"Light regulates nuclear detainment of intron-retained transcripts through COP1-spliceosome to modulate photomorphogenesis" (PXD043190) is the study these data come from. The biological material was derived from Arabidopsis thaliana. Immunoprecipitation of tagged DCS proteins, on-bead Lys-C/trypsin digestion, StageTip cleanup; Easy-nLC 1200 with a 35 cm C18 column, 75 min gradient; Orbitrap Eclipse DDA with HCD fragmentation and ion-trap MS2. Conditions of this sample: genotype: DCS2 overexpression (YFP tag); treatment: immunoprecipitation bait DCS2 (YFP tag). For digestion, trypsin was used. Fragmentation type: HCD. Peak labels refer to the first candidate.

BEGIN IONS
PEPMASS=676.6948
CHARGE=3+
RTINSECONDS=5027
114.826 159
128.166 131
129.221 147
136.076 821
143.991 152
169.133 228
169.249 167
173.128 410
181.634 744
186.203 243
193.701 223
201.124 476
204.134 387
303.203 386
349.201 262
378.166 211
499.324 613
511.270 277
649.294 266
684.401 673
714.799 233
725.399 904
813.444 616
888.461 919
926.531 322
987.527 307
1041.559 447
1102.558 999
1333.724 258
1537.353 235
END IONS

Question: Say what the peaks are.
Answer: 204.134 y2 +GK, 303.203 y3 +V, 499.324 y5 +PV, 684.401 y7 +AN, 813.444 y8 +E, 926.531 y9 +L, 1041.559 y10 +D, 201.124 b2 +SI, 725.399 b7, 888.461 b8 +Y, 987.527 b9 +V, 1102.558 b10 +D, 511.270 b5-18, 173.128 a2, 378.166 internal YVD, 136.076 imm(Y)

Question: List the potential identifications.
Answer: SIGRDPVYVDLEANPVVGK
Match probability: 99%
Alternative assignments: -

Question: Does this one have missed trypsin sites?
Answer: Cleavage did not occur after R4; the total is 1.